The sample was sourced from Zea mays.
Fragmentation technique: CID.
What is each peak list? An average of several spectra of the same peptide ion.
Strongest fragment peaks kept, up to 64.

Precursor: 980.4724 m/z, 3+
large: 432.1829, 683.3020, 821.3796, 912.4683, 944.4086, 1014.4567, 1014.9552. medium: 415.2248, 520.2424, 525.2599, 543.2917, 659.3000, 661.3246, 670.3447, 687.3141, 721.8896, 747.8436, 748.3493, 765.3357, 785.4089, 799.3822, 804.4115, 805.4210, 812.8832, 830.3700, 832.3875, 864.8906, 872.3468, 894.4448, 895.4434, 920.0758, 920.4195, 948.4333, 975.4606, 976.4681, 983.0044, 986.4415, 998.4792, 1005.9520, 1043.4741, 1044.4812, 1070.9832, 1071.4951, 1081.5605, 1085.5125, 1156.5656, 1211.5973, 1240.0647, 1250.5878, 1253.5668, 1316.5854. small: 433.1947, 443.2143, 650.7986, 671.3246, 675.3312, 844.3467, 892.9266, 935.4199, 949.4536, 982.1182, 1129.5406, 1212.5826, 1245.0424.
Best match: GATNVVQEIPAMSPDIC(cam)IVNFYNSSGR (99%)
Modifications: carbamidomethylation on C17 | Chemical formula: C126H199N35O42S2
Fragment matches:
m/z 912.4683: b9
m/z 1014.9552: y18(2+) 13C
m/z 944.4086: y8
m/z 1014.4567: y18(2+)
m/z 683.3020: y6
m/z 821.3796: y14(2+)
m/z 799.3822: b8
m/z 1044.4812: y9 13C
m/z 1043.4741: y9
m/z 864.8906: y15(2+)
m/z 830.3700: y7
m/z 895.4434: b9-NH3
m/z 1071.4951: y19(2+) 13C
m/z 1316.5854: y11
m/z 894.4448: b9-H2O
m/z 670.3447: b7
m/z 1156.5656: y10
m/z 520.2424: y5
m/z 1211.5973: b12
m/z 1005.9520: y18-NH3(2+)
m/z 1070.9832: y19(2+)
m/z 525.2599: b6-NH3
m/z 1240.0647: y22-H2O(2+)
m/z 415.2248: a5
m/z 1212.5826: b12 13C
m/z 443.2143: b5